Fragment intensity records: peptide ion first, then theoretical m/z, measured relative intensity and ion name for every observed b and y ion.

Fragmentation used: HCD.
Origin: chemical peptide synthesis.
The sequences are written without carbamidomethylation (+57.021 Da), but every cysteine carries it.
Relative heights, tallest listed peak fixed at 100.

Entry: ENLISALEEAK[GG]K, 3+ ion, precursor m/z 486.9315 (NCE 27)
147.11|11.0 (y1)
244.09|21.0 (b2)
357.18|17.0 (b3)
359.69|4.0 (y5²⁺)
389.25|16.0 (y2)
416.23|33.0 (y6²⁺)
451.75|11.0 (y7²⁺)
460.29|41.0 (y3)
470.26|7.0 (b4)
495.27|52.0 (y8²⁺)
551.81|29.0 (y9²⁺)
557.29|5.0 (b5)
589.33|82.0 (y4)
608.35|8.0 (y10²⁺)
628.33|21.0 (b6)
665.37|2.0 (y11²⁺)
718.37|100.0 (y5)
741.41|6.0 (b7)
831.46|30.0 (y6)
870.46|2.0 (b8)
902.49|11.0 (y7)
989.53|24.0 (y8)
999.50|1.0 (b9)
1102.61|1.0 (y9)

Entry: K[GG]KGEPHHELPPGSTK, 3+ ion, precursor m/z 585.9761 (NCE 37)
147.11|11.0 (y1)
248.16|10.0 (y2)
371.24|10.0 (b2)
464.74|9.0 (b7²⁺)
483.26|12.0 (y9²⁺)
489.27|16.0 (y5)
529.26|23.0 (b8²⁺)
557.30|19.0 (b4)
585.80|13.0 (b9²⁺)
586.32|100.0 (y6)
600.31|11.0 (y11²⁺)
699.40|13.0 (y7)
791.42|33.0 (b6)
828.45|11.0 (y8)
965.51|16.0 (y9)
1170.60|13.0 (b9)

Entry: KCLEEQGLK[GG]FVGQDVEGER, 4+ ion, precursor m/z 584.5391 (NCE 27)
175.12|11.0 (y1)
289.13|3.0 (b2)
295.15|5.0 (y5²⁺)
330.65|3.0 (b5²⁺)
361.18|40.0 (y3)
402.22|6.0 (b3)
423.19|4.0 (b7²⁺)
490.23|100.0 (y4)
531.26|17.0 (b4)
589.29|28.0 (y5)
600.81|10.0 (b9²⁺)
660.30|16.0 (b5)
674.34|15.0 (b10²⁺)
689.34|18.0 (y11²⁺)
704.32|50.0 (y6)
723.87|23.0 (b11²⁺)
745.88|5.0 (y12²⁺)
752.38|13.0 (b12²⁺)
774.39|11.0 (y13²⁺)
788.36|9.0 (b6)
816.41|6.0 (b13²⁺)
845.38|17.0 (b7)
873.93|32.0 (b14²⁺)
889.40|19.0 (y8)
958.47|18.0 (b8)
988.47|7.0 (y9)
1135.54|6.0 (y10)

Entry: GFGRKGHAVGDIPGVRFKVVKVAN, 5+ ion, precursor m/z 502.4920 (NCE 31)
133.06|8.0 (y1)
204.10|2.0 (y2)
303.17|1.0 (y3)
361.52|7.0 (b11³⁺)
370.70|6.0 (b7²⁺)
406.22|9.0 (b8²⁺)
431.26|5.0 (y4)
438.61|32.0 (y12³⁺)
455.75|10.0 (b9²⁺)
484.26|4.0 (b10²⁺)
530.33|6.0 (y5)
541.78|100.0 (b11²⁺)
598.32|21.0 (b12²⁺)
608.88|14.0 (y11²⁺)
627.35|3.0 (b18³⁺)
657.41|26.0 (y12²⁺)

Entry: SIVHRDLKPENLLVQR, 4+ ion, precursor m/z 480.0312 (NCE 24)
201.12|14.3 (b2)
258.17|3.6 (y4²⁺)
303.18|10.7 (y2)
402.25|53.6 (y3)
468.26|17.9 (b12³⁺)
505.96|7.1 (b13³⁺)
515.33|25.0 (y4)
539.98|10.7 (y13³⁺)
573.00|100.0 (y14³⁺)
588.33|7.1 (b10²⁺)
645.35|17.9 (b11²⁺)
701.89|35.7 (b12²⁺)
758.44|7.1 (b13²⁺)

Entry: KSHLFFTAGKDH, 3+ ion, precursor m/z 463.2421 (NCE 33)
156.08|100.0 (y1)
216.13|3.0 (b2)
228.61|5.0 (y4²⁺)
233.64|2.0 (b4²⁺)
264.13|15.0 (y5²⁺)
271.10|42.0 (y2)
307.18|12.0 (b5²⁺)
314.66|11.0 (y6²⁺)
353.19|16.0 (b3)
380.71|8.0 (b6²⁺)
388.19|3.0 (y7²⁺)
399.20|9.0 (y3)
431.23|5.0 (b7²⁺)
456.22|50.0 (y4)
461.72|1.0 (y8²⁺)
466.28|19.0 (b4)
518.27|2.0 (y9²⁺)
527.26|46.0 (y5)
586.80|3.0 (y10²⁺)
613.35|15.0 (b5)
628.30|28.0 (y6)
630.31|3.0 (y11²⁺)
760.41|5.0 (b6)
775.37|10.0 (y7)
861.46|2.0 (b7)
922.44|3.0 (y8)
1035.53|2.0 (y9)

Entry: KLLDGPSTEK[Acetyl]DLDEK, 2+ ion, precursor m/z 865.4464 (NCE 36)
147.11|50.0 (y1)
242.19|41.7 (b2)
276.16|88.9 (y2)
355.27|27.8 (b3)
391.18|47.2 (y3)
470.30|86.1 (b4)
504.27|61.1 (y4)
619.29|55.5 (y5)
789.40|55.5 (y6)
1019.49|50.0 (y8)
1203.57|50.0 (y10)
1226.63|22.2 (b11)
1260.60|100.0 (y11)
1375.62|50.0 (y12)
1488.71|22.2 (y13)

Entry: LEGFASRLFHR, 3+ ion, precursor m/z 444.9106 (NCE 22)
243.13|13.0 (b2)
443.75|4.0 (y7²⁺)
517.29|3.0 (y8²⁺)
545.80|100.0 (y9²⁺)
610.32|36.0 (y10²⁺)